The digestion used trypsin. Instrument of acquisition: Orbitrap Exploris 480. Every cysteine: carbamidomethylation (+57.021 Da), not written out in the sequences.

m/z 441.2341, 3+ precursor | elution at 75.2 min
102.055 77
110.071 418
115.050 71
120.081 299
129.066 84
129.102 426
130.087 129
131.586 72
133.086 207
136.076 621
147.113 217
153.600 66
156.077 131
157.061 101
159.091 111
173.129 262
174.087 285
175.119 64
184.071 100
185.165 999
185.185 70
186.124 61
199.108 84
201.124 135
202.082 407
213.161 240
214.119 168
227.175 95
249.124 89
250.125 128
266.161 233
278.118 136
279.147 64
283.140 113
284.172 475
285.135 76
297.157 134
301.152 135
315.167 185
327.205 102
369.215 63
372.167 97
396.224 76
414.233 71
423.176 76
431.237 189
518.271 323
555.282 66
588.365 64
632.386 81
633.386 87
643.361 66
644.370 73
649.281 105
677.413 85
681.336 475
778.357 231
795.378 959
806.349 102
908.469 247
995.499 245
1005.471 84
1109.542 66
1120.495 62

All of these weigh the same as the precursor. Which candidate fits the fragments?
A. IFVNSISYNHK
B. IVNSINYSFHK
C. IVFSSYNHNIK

B
Matched b and y ions per candidate: 2 for A, 13 for B and 4 for C.

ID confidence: 99%
Ions assigned:
110.071 → immonium H
120.081 → immonium F
129.102 → y1-H2O
130.087 → y1-NH3
136.076 → immonium Y
147.113 → y1
173.129 → int. SI-CO
174.087 → int. NS-CO
184.071 → int. NS-H2O
185.165 → a2
186.124 → int. VN-CO
201.124 → int. SI
202.082 → int. NS
213.161 → b2
214.119 → int. VN
266.161 → y2-H2O
283.140 → int. VNS-H2O
284.172 → y2
285.135 → int. FH
297.157 → int. NSI-H2O
301.152 → int. VNS
315.167 → int. NSI
327.205 → b3
372.167 → int. SFH
396.224 → b4-H2O
414.233 → b4
431.237 → y3
518.271 → y4
555.282 → y9++
681.336 → y5
778.357 → y6-NH3
795.378 → y6
908.469 → y7
995.499 → y8
1109.542 → y9